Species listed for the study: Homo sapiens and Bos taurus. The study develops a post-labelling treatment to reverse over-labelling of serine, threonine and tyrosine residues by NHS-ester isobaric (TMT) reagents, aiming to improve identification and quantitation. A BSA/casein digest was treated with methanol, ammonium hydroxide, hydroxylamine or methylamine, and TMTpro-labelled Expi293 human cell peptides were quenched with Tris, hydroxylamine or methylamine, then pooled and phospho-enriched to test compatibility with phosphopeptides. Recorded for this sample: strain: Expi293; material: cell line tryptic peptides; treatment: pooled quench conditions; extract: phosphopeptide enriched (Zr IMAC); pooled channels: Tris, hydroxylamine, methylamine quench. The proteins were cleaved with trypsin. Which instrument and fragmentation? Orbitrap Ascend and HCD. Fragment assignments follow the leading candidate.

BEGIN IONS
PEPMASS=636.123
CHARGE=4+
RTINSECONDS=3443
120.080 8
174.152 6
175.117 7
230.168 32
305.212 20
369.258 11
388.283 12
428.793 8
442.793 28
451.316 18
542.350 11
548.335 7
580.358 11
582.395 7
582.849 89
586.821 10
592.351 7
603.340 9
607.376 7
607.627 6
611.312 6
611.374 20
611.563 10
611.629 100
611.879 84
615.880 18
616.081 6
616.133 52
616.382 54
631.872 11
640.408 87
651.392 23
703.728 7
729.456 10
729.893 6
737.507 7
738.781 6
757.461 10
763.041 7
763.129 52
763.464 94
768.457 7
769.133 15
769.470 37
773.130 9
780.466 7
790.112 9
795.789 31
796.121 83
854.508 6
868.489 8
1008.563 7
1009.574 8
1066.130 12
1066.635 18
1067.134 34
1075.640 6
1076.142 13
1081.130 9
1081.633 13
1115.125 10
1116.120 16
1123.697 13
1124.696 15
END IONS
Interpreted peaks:
ion	m/z
immonium F	120.080
tag ion	305.212
b1++	369.258
b2++	442.793
y1+	451.316
y4++	542.350
b4++	548.335
y2+	580.358
b5-H3PO4++	582.849
precursor-H3PO4++++	611.629
precursor-H3PO4++++ isotope	611.879
precursor-NH3++++	631.872
y6++	640.408
y3+	651.392
b7++	729.893
b1+	737.507
y9-H3PO4++	780.466
Sequences that fit: {"(+304.21)-K(+304.21)FPNS(+79.97)PVK(+304.21)AEK(+304.21)": "secure, 99%"}
Modifications: a TMTpro tag on the N-terminus, a TMTpro tag on K1, phosphorylation on S5, a TMTpro tag on K8 and a TMTpro tag on K11 | Share of listed intensity explained: 39% | Bonds covered: 8 of 10 | Source protein: Terminal uridylyltransferase 4 (TUT4, Q5TAX3) | Residues: 100-110 | Order not shown by the fragments: P3-N4, P6-V7